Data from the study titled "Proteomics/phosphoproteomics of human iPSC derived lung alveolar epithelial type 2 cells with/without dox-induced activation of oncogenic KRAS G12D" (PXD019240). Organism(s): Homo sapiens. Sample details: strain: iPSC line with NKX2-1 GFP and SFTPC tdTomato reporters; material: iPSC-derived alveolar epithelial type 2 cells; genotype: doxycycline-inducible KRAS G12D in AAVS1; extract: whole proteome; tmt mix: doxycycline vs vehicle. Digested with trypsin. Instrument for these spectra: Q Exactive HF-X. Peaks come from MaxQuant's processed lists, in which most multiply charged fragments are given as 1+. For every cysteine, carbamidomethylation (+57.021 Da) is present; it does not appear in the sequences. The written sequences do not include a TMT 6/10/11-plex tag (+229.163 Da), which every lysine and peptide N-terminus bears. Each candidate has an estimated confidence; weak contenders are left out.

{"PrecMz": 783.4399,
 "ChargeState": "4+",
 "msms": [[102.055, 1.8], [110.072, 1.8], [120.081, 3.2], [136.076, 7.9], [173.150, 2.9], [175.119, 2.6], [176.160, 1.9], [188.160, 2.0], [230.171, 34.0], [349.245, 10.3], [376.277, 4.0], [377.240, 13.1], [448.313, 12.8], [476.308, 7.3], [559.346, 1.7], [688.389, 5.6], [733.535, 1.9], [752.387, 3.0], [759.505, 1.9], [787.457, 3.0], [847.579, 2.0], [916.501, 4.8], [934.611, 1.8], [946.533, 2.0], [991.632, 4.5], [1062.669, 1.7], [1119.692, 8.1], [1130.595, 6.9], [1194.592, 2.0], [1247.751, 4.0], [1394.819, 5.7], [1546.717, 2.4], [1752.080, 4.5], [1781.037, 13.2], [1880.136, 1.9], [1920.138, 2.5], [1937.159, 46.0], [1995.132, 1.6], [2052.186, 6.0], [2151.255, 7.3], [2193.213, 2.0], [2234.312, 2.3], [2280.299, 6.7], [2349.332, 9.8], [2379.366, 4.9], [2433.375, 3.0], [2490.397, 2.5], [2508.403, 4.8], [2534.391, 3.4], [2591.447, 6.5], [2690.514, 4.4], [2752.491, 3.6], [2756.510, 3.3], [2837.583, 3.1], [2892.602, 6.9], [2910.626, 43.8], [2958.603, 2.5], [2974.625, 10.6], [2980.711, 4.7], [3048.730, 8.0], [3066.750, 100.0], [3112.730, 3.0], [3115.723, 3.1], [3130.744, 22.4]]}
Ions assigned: y(1) +K at 376.277; y(2) +K at 733.535; y(3) +N at 847.579; y(4) +S at 934.611; y(5) +G at 991.632; y(6) +A at 1062.669; y(7) +G at 1119.692; y(8) +Q at 1247.751; y(9) +F at 1394.819; y(10) +K at 1752.080; y(11) +Q at 1880.136; y(12) +G at 1937.159; y(13) +D at 2052.186; y(14) +V at 2151.255; y(15) +E at 2280.299; y(16) +V at 2379.366; y(17) +E at 2508.403; b(1) +F at 377.240; b(2) +V at 476.308; b(4) +M[Oxidation]E at 752.387; b(8) at 1194.592; y(12)-NH3 at 1920.138; y(17)-H2O at 2490.397; y(18)-CH4SO at 2591.447; y(19)-CH4SO at 2690.514; b(3)-CH4SO at 559.346; b(4)-CH4SO at 688.389; b(5)-CH4SO at 787.457; b(6)-CH4SO at 916.501; b(8)-CH4SO at 1130.595; a(1) at 349.245; a(2) at 448.313; p at 3130.744; immonium E at 102.055; immonium F at 120.081; whole tag at 230.171
Assignment: FVM[Oxidation]EVEVDGQKFQGAGSNKK
P(correct): 0.99
Modified residues: oxidation on M3
Elemental formula: C128[13C]16H232N30[15N]4O40S
Cleavages seen: 19 of 19
Protein: Interleukin enhancer-binding factor 3 (ILF3, Q12906)
Position in protein: 555-574
Species: Homo sapiens
Measured neutral mass: 3129.730 Da
Order not fixed by the main ion series: none